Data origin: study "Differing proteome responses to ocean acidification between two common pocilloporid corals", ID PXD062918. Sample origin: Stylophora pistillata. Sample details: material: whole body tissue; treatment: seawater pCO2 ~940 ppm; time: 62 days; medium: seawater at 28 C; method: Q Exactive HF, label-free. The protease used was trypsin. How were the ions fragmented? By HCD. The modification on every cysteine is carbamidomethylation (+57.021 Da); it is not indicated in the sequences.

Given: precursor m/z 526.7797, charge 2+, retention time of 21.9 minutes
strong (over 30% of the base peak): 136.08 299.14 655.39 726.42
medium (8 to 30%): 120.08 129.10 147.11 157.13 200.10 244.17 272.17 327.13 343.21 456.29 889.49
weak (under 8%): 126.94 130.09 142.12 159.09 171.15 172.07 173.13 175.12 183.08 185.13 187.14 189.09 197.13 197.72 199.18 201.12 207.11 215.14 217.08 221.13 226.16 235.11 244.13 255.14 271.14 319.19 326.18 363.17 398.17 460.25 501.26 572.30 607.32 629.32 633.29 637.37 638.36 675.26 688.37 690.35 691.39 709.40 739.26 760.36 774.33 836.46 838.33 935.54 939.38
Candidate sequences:
* YYAQALAPR [0.99]
Modified residues: none | Theoretical neutral mass: 1051.5451 Da | Error: -0.2 ppm | Matched intensity: 74% | Protein: Enoyl-[acyl-carrier-protein] reductase [NADPH] FabL (fabL, A0A2B4REK0) | Residues: 189-197 | Species: Stylophora pistillata | Order not shown by the fragments: Q4-A5
Labelled peaks:
y1	175.12
y2	272.17
y3	343.21
y4	456.29
y6	655.39
y7	726.42
y8	889.49
b2	327.13
b3	398.17
y2-NH3	255.14
y3-NH3	326.18
y6-NH3	638.36
y7-NH3	709.40
a2	299.14
int AL-CO	157.13
int AL	185.13
int AQ	200.10
int YA-CO	207.11
int YA	235.11
int AQA	271.14
int YAQ	363.17
imm. Y	136.08